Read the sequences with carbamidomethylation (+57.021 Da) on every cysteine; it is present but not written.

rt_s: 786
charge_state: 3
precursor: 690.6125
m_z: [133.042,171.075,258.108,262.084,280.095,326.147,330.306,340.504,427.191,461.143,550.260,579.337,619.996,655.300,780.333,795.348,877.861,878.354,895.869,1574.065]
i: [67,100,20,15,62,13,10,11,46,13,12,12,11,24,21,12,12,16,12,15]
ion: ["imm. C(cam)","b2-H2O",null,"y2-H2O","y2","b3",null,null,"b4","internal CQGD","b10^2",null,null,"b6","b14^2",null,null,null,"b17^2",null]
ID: STHTLDKCGVCQGDGSSCT
Estimated confidence: good, 90%
Elemental formula: C78H128N26O34S3; Theoretical neutral mass: 2068.8248 Da; Precursor error: -4.4 ppm; Matched intensity: 76%; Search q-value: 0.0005; Protein: ADAMTS-like protein 2 (Adamtsl2, Q7TSK7); Observed mass: 2068.816 Da

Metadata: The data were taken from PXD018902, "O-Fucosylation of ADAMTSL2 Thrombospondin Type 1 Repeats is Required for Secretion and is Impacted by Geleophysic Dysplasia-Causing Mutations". Taxon: Mus musculus. Ni-NTA-purified ADAMTSL2-Myc-6xHis denatured in urea, reduced with TCEP, alkylated with iodoacetamide, digested with trypsin or chymotrypsin, ZipTip desalted; nano-LC C18 30 min gradient, Q Exactive positive mode, top-10 HCD data-dependent MS/MS. Digestion enzyme: chymotrypsin. Instrument = Q Exactive; fragmentation = HCD.